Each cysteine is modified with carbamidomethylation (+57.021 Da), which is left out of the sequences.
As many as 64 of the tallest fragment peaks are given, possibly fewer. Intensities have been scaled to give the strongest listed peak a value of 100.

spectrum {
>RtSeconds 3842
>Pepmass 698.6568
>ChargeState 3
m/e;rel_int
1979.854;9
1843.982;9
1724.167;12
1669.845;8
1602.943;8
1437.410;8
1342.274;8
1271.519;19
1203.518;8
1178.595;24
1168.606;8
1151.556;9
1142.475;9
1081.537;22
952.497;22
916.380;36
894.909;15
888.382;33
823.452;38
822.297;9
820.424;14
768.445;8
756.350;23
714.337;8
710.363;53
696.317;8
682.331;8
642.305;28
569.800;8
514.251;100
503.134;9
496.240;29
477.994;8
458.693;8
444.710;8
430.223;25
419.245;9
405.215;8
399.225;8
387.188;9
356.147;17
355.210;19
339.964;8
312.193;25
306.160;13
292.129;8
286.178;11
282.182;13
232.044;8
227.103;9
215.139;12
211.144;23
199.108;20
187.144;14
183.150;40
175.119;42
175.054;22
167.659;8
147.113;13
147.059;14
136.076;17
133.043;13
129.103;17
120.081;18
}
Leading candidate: [+43.0058]-MVRPDNCPEELYQLMR
ID confidence: 99%
Theoretical neutral mass: 2092.9493 Da; Error: -0.3 ppm; Cleavages seen: 12 of 15; Species: Homo sapiens; Order not shown by the fragments: V2-R3, P4-D5, Y12-Q13
Marked peaks: 175.119 y1, 306.160 y2, 419.245 y3, 710.363 y5, 823.452 y6, 952.497 y7, 1081.537 y8, 1178.595 y9, 175.054 b1, 430.223 b3, 642.305 b5, 756.350 b6, 916.380 b7, 458.693 b7++, 1142.475 b9, 1271.519 b10, 894.909 b14++, 147.059 a1, 888.382 a7, 199.108 int(PE-CO), 227.103 int(PE), 292.129 int(YQ), 356.147 int(PEE), 405.215 int(LYQ), 133.043 Imm-C(cam), 136.076 Imm-Y

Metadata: Sample source (organism): Homo sapiens. Sample conditions: clinical group: histologically normal; time: adult; material: CD4+ T cells; extract: basic reversed-phase peptide fractionation; method: basic reversed-phase fractionation, LTQ Orbitrap Elite; fraction: 11. Digestion enzyme: trypsin. Fragmentation by HCD.